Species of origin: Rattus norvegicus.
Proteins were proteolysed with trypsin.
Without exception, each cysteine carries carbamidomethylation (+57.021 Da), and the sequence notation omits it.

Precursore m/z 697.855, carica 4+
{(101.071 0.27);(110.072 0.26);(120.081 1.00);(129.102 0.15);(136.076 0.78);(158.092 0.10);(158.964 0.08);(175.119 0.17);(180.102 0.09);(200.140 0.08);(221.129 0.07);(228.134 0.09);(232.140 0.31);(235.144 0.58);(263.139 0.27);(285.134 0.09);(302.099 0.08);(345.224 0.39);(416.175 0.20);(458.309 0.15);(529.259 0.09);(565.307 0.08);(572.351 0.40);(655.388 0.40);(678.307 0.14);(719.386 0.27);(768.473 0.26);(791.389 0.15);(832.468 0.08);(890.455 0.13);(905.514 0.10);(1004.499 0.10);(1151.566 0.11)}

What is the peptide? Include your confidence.
YVMFHLVNFKDGETFQLM[Oxidation]NLLGR
Posterior probability: 0.99

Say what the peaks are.
175.119 [y1], 232.140 [y2], 345.224 [y3], 458.309 [y4], 572.351 [y5], 719.386 [y6], 832.468 [y7], 263.139 [b2], 678.307 [b5], 791.389 [b6], 890.455 [b7], 1004.499 [b8], 1151.566 [b9], 158.092 [y1-NH3], 655.388 [y6-CH4SO], 768.473 [y7-CH4SO], 235.144 [a2], 200.140 [internal NL-CO], 228.134 [internal NL], 285.134 [internal FH], 302.099 [internal DGE], 416.175 [internal MFH], 529.259 [internal MFHL], 101.071 [immonium Q], 110.072 [immonium H], 120.081 [immonium F], 136.076 [immonium Y]

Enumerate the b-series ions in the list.
b2, b5, b6, b7, b8 and b9.

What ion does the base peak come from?
m/z: 120.081 | Ion: immonium F | Description: the immonium ion of phenylalanine